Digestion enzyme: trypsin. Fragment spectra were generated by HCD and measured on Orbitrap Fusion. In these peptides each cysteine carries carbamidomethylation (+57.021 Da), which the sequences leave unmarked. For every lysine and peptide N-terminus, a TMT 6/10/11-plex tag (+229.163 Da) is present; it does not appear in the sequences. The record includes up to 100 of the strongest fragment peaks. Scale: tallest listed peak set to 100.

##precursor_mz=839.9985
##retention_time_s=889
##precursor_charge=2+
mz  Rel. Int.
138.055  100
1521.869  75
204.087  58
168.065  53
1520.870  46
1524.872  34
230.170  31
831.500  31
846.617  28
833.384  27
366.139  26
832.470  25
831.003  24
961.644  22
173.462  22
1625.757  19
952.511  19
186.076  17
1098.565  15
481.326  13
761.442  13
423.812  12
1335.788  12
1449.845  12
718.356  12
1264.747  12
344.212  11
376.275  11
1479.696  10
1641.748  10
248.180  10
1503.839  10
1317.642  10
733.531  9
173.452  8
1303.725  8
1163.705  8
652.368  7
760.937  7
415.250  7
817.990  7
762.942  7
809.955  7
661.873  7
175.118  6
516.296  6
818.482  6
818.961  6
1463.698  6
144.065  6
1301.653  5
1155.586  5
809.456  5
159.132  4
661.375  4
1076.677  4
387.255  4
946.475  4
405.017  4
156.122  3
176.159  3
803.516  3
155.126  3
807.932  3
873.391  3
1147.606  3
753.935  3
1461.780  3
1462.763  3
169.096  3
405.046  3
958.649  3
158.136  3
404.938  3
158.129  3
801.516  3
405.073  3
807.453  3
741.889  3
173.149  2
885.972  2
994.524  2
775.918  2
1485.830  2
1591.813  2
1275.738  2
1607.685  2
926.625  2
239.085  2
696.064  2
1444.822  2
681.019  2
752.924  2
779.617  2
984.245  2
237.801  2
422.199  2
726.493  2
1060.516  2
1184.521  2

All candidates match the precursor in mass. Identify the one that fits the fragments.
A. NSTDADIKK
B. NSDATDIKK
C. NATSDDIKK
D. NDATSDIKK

Result: C, NATSDDIKK.

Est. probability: 99%
Peak assignments: 376.275 is y1, 733.531 is y2, 846.617 is y3, 961.644 is y4, 481.326 is y4²⁺, 1076.677 is y5, 1163.705 is y6, 1264.747 is y7, 1335.788 is y8, 344.212 is b1, 415.250 is b2, 516.296 is b3, 718.356 is b5, 833.384 is b6, 946.475 is b7, 1303.725 is b8, 652.368 is b8²⁺, 387.255 is a2, 1275.738 is a8, 831.003 is p-H2O²⁺, 230.170 is tag ion, 831.500 is p-H2O²⁺ iso1